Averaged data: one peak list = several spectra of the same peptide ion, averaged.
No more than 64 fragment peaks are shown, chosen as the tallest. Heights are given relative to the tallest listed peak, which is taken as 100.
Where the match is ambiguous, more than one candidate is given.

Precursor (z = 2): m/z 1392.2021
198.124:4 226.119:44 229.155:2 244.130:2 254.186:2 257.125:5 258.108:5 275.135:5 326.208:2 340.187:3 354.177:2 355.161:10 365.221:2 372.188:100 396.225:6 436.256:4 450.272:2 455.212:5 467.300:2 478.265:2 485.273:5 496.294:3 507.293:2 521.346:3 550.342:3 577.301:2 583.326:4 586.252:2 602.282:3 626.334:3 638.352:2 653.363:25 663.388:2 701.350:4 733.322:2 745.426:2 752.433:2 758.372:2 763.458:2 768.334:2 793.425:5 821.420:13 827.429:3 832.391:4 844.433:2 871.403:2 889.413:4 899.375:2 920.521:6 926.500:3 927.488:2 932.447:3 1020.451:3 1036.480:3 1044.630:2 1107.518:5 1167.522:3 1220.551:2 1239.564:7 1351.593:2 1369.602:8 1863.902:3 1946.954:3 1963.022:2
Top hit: MPLEDFVGMFAMPALNVPAVPAIPQQ (99%)
Molecular formula: C128H199N29O34S3; Theoretical neutral mass: 2782.3896 Da; Order taken from the database: M1-D5, A11-M12, P13-V17, P18-A19, P21-A22
Interpreted peaks: int(PQ-28) at 198.124; int(PQ) at 226.119; y2-18 at 257.125; y2-17 at 258.108; y2 at 275.135; int(PLE) at 340.187; y3-18 at 354.177; y3-17 at 355.161; int(PAVP) at 365.221; y3 at 372.188; int(PALN) at 396.225; int(PAVPA) at 436.256; int(PLED) at 455.212; y4 at 485.273; int(PAIPQ) at 507.293; b5 at 586.252; int(PLEDF) at 602.282; y6 at 653.363; int(PLEDFV) at 701.350; b6 at 733.322; y7 at 752.433; b7 at 832.391; b8-18 at 871.403; b8 at 889.413; y9 at 920.521; b9 at 1020.451; b10 at 1167.522; b11-18 at 1220.551; b12-18 at 1351.593; b12 at 1369.602

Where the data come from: Organism of origin: Escherichia coli. Method used for fragmentation: HCD.